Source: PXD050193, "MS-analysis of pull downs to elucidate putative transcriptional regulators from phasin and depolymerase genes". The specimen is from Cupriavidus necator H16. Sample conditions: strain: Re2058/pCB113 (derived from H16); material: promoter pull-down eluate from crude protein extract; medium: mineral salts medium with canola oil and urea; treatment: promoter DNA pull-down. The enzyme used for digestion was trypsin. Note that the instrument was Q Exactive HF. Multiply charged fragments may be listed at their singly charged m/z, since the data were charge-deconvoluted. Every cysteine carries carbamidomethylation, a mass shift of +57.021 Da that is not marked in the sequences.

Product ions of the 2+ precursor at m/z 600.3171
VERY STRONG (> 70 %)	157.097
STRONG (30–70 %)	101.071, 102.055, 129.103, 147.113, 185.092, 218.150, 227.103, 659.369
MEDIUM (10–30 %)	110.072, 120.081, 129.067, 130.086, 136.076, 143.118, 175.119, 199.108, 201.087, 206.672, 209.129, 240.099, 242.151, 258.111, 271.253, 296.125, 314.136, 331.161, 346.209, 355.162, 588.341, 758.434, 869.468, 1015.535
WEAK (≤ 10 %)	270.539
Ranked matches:
1. SPEQVAELQAK	near certain, 99%
Modified residues: none
Formula: C51H86N14O19
Calculated monoisotopic mass: 1198.6194 Da
Intensity explained: 82%
Bonds covered: 8 of 10
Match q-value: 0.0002
Source protein: Outer membrane protein (H16_A2956, Q0K7I9)
Residues: 139-149
Protein's organism: Cupriavidus necator
Measured neutral mass: 1198.620 Da
Residues whose order the peaks leave open: S1-P2, E7-L8
Peak annotations:
mz,ion
147.113,y1
218.150,y2
346.209,y3
588.341,y5
659.369,y6
758.434,y7
1015.535,y9
185.092,b2
314.136,b3
129.103,y1-H2O
130.086,y1-NH3
869.468,y8-NH3
296.125,b3-H2O
157.097,a2
199.108,PE-CO internal
201.087,AE internal
227.103,PE internal
240.099,EQ-H2O internal
242.151,LQ internal
258.111,EQ internal
355.162,PEQ internal
101.071,imm Q
102.055,imm E